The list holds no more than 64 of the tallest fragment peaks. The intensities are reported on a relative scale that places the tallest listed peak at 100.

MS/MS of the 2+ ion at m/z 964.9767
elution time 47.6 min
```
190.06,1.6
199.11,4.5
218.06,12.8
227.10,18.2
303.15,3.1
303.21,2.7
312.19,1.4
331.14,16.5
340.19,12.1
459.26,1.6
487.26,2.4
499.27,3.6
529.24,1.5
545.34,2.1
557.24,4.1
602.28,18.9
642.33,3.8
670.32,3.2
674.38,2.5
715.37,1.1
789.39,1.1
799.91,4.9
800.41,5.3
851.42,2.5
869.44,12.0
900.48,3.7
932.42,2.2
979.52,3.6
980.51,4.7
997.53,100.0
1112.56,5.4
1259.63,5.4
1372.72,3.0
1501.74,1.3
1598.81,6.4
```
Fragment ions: 190.06 (a2), 199.11 (int. PE-28), 218.06 (b2), 227.10 (int. PE), 303.15 (a3), 303.21 (y2), 331.14 (b3), 340.19 (int. LPE), 487.26 (int. PEIF), 499.27 (y8^2+), 529.24 (a5), 545.34 (y4), 557.24 (b5), 602.28 (int. PEIFD), 642.33 (a6), 670.32 (b6), 674.38 (y5), 799.91 (y13^2+), 800.41 (y13^2+ iso1), 900.48 (y7), 932.42 (b8), 979.52 (y8-18), 980.51 (y8-17), 997.53 (y8), 1112.56 (y9), 1259.63 (y10), 1372.72 (y11), 1501.74 (y12), 1598.81 (y13)
Suggested sequence: C[Carbamidomethyl]GLPEIFDPPEELERK (confidence 0.99)
Molecular formula: C85H133N21O28S | Calculated monoisotopic mass: 1927.9350 Da | Bonds covered: 11 of 15 | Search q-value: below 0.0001 | Taxon: Homo sapiens

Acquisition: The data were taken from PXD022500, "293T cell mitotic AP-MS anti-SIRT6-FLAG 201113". Biological source: Homo sapiens. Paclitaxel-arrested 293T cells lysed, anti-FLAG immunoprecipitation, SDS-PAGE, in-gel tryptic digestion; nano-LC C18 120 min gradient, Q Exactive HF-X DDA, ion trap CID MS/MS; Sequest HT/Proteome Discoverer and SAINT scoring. Conditions of this sample: strain: HEK293T; material: cells; treatment: paclitaxel (mitotic arrest); time: mitosis; medium: DMEM with 10% fetal bovine serum; extract: anti-FLAG immunoprecipitation, in-gel digest. Digestion: trypsin. The spectra were recorded with HCD fragmentation.